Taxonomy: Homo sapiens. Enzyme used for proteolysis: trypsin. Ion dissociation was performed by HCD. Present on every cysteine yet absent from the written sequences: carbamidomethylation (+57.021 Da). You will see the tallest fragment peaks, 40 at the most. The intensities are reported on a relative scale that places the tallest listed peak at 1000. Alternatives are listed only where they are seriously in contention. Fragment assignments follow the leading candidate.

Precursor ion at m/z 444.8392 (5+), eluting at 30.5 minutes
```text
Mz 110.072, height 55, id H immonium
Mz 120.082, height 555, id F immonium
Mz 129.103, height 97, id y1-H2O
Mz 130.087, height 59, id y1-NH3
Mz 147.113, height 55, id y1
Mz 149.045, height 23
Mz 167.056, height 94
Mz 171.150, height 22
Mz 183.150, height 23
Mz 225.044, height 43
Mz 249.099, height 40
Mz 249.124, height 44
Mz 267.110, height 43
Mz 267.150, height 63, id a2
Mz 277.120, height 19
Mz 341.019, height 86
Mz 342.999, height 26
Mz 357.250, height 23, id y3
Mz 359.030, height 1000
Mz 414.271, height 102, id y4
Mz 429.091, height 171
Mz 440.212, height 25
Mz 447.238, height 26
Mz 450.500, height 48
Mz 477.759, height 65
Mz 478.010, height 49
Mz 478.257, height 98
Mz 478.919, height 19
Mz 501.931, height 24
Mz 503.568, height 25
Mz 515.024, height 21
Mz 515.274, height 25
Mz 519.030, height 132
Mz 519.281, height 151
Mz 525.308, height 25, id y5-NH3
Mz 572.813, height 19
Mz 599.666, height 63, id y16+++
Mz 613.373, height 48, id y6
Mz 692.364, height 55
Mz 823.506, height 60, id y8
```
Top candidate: FFEHEKAHENKPLAQGPLK
Chance of being right: 0.90
PTMs: none
Elemental formula: C102H154N28O28
Theoretical neutral mass: 2219.1487 Da
Explained intensity: 33%
Backbone bonds with an ion: 6 of 18
From protein: Cytosolic 5'-nucleotidase 1A (NT5C1A, Q9BXI3)
Protein positions: 233-251
Order not shown by the fragments: F1-E3, H4-K11, P12-L13, A14-Q15, P17-L18